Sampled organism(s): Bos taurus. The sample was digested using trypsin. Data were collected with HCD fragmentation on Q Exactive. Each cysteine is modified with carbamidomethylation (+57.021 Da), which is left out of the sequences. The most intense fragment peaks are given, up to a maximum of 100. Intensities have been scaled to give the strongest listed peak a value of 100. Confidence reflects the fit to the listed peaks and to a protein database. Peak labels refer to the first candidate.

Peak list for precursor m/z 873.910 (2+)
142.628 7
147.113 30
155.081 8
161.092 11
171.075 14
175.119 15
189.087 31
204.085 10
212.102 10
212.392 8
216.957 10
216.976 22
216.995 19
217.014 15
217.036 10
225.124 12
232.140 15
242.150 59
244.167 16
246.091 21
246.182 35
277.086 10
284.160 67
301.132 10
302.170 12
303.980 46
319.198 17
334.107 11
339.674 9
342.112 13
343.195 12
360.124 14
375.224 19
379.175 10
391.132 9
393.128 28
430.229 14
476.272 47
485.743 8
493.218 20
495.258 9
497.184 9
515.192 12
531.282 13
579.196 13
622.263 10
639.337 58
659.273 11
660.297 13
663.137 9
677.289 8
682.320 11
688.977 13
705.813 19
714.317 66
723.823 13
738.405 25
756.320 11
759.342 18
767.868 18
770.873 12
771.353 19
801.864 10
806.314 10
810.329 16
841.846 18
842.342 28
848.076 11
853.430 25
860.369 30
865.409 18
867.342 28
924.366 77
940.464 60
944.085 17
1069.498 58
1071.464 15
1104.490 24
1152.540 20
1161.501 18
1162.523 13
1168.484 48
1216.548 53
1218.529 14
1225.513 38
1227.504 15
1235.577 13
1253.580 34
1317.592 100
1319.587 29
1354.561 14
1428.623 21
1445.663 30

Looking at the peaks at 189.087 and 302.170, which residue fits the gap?
The distance between the peaks is 113.083, which fits the residue mass of leucine or isoleucine (L/I), 113.084.

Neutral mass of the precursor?
1745.805 Da, i.e. (m/z − 1.00728) × 2.

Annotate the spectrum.
y1: 147.113
y2: 246.182
y3: 375.224
y4: 476.272
y5: 639.337
y6: 738.405
y7: 853.430
y8: 940.464
y9: 1069.498
y10: 1216.548
y11: 1317.592
y12: 1445.663
b2: 189.087
b3: 302.170
b4: 430.229
b5: 531.282
y10-CH4SO: 1152.540
y12-NH3: 1428.623
y12-H2O^2: 714.317
y13-H2O^2: 770.873
y13-NH3^2: 771.353
b2-H2O: 171.075
b3-H2O: 284.160
b6-H2O: 660.297
a2: 161.092
int(IQ): 242.150
int(M(ox)E): 277.086
int(TIQ): 343.195

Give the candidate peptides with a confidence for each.
STIQTM(ox)ESDVYTEVK
Assignment confidence: very strong, 99%
Close rivals: -
Looks chimeric with: MGGM(ox)EGPFGGGMENM(ox)GR/2 at m/z 873.84, with y1 175.119, y2 232.140, b3 246.091, y3 379.175, b4 393.128, y4 493.218, b6 579.196, y5 622.263, y7 810.329, y8 867.342, y9 924.366, y11 1168.484, y12 1225.513, y13 1354.561